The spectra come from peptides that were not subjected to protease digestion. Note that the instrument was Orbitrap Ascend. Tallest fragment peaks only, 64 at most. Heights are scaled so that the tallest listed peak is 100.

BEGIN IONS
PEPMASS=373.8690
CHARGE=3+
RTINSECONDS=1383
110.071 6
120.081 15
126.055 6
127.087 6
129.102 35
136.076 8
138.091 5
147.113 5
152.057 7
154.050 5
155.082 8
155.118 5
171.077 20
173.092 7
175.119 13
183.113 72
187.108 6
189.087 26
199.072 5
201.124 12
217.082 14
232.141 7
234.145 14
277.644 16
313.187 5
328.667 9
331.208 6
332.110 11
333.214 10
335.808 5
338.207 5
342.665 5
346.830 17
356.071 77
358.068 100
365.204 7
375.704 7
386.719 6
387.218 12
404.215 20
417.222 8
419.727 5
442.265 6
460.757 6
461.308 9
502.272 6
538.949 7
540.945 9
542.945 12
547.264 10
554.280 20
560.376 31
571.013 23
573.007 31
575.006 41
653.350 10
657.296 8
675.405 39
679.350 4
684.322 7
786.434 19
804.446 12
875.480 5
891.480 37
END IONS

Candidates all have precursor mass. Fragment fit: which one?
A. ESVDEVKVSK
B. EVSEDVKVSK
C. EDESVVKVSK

Answer: B (EVSEDVKVSK). The b and y ion matches total 7 for A, 9 for B and 5 for C.

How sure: 99%
Annotated peaks: {"y6": 675.405, "y8": 891.480, "y1-H2O": 129.102, "y5": 560.376, "y7-H2O": 786.434, "y2": 234.145, "y7": 804.446, "a2": 201.124, "y3": 333.214, "y4": 461.308, "y1": 147.113, "y6²⁺": 338.207}